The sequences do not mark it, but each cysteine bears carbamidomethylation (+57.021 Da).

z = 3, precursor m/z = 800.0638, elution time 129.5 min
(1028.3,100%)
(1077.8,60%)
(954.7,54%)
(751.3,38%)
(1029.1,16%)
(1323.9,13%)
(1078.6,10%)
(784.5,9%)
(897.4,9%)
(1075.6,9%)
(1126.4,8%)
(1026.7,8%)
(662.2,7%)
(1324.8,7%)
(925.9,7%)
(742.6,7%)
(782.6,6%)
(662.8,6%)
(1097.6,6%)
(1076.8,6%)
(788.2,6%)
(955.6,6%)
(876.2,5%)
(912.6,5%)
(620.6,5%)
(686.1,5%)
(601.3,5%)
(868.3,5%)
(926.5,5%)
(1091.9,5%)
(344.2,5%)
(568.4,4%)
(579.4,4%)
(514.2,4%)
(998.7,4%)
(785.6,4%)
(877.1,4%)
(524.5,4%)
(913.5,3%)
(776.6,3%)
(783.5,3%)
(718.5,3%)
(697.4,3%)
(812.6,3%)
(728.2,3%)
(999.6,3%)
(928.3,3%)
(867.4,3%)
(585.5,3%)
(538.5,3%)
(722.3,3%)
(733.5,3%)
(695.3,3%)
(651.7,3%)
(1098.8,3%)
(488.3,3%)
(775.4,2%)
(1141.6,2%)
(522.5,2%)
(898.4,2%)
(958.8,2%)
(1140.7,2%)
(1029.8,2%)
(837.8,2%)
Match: FPVFGVQYHPESILSEYGYR[Label:13C(6)15N(4)]
Certainty: near certain
Competing matches: none
Modifications: a heavy SILAC label on R20 | Calculated monoisotopic mass: 2397.1669 Da | Precursor error: +1.1 ppm | Backbone bonds with an ion: 11 of 19 | Source protein: Para-aminobenzoate synthase component II (pabA, A0A0H3K6Q7) | Residues: 161-180 | Organism: Staphylococcus aureus | Precursor neutral mass: 2397.170 Da
Peak annotations: {"568.4": "y4", "697.4": "y5", "784.5": "y6", "897.4": "y7", "1097.6": "y9", "1323.9": "y11", "812.6": "y13++", "954.7": "y16++", "1028.3": "y17++", "1077.8": "y18++", "1126.4": "y19++", "344.2": "b3", "775.4": "b7", "1075.6": "b9", "751.3": "b13++ or y19+++", "785.6": "y6 isotope", "898.4": "y7 isotope", "1098.8": "y9 isotope", "1324.8": "y11 isotope"}

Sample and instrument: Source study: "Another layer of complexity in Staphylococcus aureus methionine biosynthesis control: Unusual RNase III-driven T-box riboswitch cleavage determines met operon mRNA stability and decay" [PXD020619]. Organism of origin: Staphylococcus aureus subsp. aureus str. Newman. enzyme=trypsin. Fragmentation type: CID. Fragments were measured at unit resolution, so match them within 0.5 m/z.